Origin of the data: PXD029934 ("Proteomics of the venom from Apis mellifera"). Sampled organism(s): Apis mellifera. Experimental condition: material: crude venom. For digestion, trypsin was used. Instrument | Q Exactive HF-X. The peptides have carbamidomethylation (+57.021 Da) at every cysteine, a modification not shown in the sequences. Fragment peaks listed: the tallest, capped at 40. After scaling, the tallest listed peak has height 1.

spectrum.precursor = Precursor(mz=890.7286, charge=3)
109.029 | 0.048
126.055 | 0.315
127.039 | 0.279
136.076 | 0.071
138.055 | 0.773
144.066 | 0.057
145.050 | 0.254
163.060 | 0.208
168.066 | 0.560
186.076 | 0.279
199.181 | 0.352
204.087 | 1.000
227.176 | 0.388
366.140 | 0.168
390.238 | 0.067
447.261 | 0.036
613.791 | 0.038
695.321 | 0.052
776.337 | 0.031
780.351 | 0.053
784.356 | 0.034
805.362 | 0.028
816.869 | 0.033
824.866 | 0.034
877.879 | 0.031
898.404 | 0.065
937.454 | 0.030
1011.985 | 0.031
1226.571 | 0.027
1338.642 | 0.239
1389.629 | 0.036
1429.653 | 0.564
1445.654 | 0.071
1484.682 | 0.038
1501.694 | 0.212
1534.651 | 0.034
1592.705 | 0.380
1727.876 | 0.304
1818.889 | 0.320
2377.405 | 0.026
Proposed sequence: no reliable match